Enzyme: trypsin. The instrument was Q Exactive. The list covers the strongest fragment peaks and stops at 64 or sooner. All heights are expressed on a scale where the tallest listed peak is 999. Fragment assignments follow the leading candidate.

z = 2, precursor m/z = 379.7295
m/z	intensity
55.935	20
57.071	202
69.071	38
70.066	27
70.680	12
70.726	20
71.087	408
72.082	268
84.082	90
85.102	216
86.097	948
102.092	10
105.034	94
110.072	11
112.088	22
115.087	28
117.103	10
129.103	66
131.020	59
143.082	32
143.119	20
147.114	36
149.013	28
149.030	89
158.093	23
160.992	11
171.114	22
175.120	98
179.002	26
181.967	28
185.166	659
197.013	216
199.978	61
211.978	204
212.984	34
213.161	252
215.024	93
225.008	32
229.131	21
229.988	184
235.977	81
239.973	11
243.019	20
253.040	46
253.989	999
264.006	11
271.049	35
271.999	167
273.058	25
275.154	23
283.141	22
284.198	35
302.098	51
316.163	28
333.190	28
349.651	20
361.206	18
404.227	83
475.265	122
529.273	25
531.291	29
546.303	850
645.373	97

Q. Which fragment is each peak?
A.
86.097 imm(L/I)
546.303 y6
185.166 a2
72.082 imm(V)
213.161 b2
475.265 y5
175.120 y1
645.373 y7
404.227 y4
284.198 b3
143.082 int(AA)
115.087 int(AA-CO)
316.163 y3-NH3
333.190 y3
529.273 y6-NH3
158.093 y1-NH3
112.088 imm(R-NH3)
171.114 int(VA)
229.131 y2-NH3
143.119 int(VA-CO)

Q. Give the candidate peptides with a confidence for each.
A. IVAAASAR, very strong

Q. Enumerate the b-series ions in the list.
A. b2 and b3.

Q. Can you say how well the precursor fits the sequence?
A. Calc. m/z 379.7296, error -0.3 ppm.

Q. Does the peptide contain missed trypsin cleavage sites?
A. No missed cleavages.

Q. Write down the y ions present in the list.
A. y1, y3, y4, y5, y6 and y7.